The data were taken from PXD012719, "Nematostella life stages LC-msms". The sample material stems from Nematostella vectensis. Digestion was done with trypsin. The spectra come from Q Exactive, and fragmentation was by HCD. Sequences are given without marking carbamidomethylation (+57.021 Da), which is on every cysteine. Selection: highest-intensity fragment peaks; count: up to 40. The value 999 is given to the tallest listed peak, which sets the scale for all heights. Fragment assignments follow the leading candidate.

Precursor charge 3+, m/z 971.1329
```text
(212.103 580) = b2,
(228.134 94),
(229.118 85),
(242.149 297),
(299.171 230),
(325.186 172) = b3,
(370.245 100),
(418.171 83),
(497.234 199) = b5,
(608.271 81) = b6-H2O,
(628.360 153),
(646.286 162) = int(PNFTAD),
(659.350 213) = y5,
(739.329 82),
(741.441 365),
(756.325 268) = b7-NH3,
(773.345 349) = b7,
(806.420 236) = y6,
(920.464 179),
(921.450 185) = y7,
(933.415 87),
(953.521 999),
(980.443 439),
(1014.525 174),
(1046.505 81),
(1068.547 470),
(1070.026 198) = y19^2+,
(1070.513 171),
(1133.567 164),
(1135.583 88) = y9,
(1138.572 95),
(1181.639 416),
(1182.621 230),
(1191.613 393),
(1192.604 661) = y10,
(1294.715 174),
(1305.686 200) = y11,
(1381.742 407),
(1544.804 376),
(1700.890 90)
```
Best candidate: PNLGDEFPNFTADSTIGTIN[Deamidated]FHDFIK, 0.85 or other, 0.15
Formula: C133H191N31O43 | Theoretical neutral mass: 2910.3712 Da | Precursor error: +1.9 ppm | Cleavages seen: 10 of 25 | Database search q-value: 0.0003 | Protein: Thioredoxin domain-containing protein (NEMVEDRAFT_v1g234225, A7RMT9) | Protein's organism: Nematostella vectensis